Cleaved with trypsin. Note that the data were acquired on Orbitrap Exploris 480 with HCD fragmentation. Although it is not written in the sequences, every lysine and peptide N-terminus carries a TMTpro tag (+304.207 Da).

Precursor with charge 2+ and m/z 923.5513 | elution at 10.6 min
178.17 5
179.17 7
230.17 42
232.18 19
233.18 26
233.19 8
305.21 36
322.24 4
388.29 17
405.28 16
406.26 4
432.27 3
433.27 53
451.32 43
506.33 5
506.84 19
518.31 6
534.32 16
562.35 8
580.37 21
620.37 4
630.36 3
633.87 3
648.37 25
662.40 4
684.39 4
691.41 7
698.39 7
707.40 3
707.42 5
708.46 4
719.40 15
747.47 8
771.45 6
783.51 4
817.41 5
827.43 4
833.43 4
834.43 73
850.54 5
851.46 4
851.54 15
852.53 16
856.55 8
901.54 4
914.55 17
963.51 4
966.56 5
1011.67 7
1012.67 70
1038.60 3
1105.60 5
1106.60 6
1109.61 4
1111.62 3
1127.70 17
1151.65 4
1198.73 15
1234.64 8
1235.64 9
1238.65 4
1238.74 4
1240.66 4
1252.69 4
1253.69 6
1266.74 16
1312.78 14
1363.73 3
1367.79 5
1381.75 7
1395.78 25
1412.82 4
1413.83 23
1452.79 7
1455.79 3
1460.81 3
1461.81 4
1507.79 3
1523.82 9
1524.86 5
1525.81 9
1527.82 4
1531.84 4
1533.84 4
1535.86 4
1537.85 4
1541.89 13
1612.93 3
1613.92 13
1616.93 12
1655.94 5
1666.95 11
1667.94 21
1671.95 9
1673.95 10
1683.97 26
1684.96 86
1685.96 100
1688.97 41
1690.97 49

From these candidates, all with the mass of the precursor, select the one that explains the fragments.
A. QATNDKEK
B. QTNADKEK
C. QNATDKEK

Option B: QTNADKEK. Matched b and y ions: 13 for A, 17 for B and 13 for C.

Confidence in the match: 99%
Labelled peaks: 305.21 intact tag, 405.28 a1, 433.27 b1, 451.32 y1, 506.33 a2, 534.32 b2, 562.35 y2-H2O, 580.37 y2, 620.37 a3, 630.36 b3-H2O, 633.87 b6^2+, 648.37 b3, 691.41 a4, 698.39 b7^2+, 707.42 y7^2+, 719.40 b4, 817.41 b5-NH3, 834.43 b5, 914.55 parent-H2O^2+, 1012.67 y3, 1127.70 y4, 1198.73 y5, 1238.74 a6, 1266.74 b6, 1312.78 y6, 1367.79 a7, 1395.78 b7, 1413.83 y7